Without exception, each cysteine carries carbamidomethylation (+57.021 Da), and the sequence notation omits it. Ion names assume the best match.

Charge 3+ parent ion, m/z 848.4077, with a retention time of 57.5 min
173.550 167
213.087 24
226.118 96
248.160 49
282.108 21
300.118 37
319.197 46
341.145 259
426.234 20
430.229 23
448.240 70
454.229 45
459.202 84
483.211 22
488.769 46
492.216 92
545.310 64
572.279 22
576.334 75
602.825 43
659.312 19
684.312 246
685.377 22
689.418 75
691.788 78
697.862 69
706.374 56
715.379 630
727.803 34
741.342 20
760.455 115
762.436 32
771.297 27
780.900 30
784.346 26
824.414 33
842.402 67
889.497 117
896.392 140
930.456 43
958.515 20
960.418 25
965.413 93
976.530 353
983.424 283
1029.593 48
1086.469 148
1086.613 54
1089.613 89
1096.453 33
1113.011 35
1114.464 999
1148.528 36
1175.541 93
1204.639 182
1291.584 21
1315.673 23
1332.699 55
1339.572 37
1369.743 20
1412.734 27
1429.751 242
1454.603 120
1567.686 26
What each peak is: y(2) (248.16) | y(3) (319.20) | y(4) (448.24) | y(5) (576.33) | y(6) (689.42) | y(7) (760.46) | y(8) (889.50) | y(9) (976.53) | y(9)²⁺ (488.77) | y(10) (1089.61) | y(10)²⁺ (545.31) | y(11) (1204.64) | y(11)²⁺ (602.83) | y(12) (1332.70) | y(13) (1429.75) | y(13)²⁺ (715.38) | y(14)²⁺ (780.90) | y(15)²⁺ (824.41) | y(17)²⁺ (930.46) | b(3) (459.20) | b(5) (684.31) | b(7) (896.39) | b(8) (983.42) | b(8)²⁺ (492.22) | b(9) (1114.46) | b(11) (1339.57) | b(12) (1454.60) | b(12)²⁺ (727.80) | b(13) (1567.69) | b(13)²⁺ (784.35) | b(19)²⁺ (1113.01) | b(20)²⁺ (1148.53) | y(4)-H2O (430.23) | y(9)-H2O (958.52) | y(12)-NH3 (1315.67) | y(13)-NH3 (1412.73) | y(13)-H2O²⁺ (706.37) | b(8)-H2O (965.41) | b(8)-H2O²⁺ (483.21) | b(9)-H2O (1096.45) | a(9) (1086.47) | precursor-H2O³⁺ (842.40) | internal PD (213.09) | internal PQ (226.12) | internal PDS-H2O (282.11) | internal PDS (300.12) | internal QPD (341.15) | internal PQDL (454.23)
Proposed peptide: (ac)-MERPQPDSMPQDLSEALKEATK (prob. 99%)
PTMs: acetylation on the N-terminus
Formula: C106H175N29O39S2
Theoretical neutral mass: 2542.2043 Da
Protein: Heme oxygenase 1 (Hmox1, P14901)
Residues: 1-22
Species: Mus musculus
Measured neutral mass: 2542.201 Da
Order taken from the database: M1-R3, P4-Q5, P6-D7, T21-K22

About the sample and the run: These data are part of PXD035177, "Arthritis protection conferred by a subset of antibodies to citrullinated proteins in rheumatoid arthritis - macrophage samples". Biological source: Mus musculus. Sample details: material: macrophage protein extract; treatment: LPS stimulation overnight; dose: 500 ng/ml LPS; extract: immunoprecipitation with biotinylated monoclonal antibody. Digested with trypsin. Setup: Orbitrap Fusion Lumos, HCD.